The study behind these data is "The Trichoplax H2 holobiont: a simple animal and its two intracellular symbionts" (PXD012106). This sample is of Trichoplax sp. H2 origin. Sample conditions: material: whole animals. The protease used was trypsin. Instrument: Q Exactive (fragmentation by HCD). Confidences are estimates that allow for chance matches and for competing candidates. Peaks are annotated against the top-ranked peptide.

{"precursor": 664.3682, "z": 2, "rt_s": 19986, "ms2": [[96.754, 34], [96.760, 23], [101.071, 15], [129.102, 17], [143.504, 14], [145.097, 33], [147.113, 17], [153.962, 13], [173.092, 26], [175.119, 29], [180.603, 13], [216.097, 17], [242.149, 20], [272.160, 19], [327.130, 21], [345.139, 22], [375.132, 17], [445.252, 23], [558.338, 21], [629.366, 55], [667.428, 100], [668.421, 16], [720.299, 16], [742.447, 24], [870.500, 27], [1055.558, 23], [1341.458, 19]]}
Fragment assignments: y6 (629.366); y1 (175.119); y8 (870.500); y7 (742.447); y4 (445.252); b3 (345.139); y5 (558.338); b3-H2O (327.130); b2 (216.097); a1 (101.071)
Ranking:
- QSELQIALAAQR (99%)
Theoretical neutral mass: 1326.7256 Da
Share of listed intensity explained: 38%
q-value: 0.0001
Protein match: Spectrin beta chain (TRIADDRAFT_32414, B3SAT8)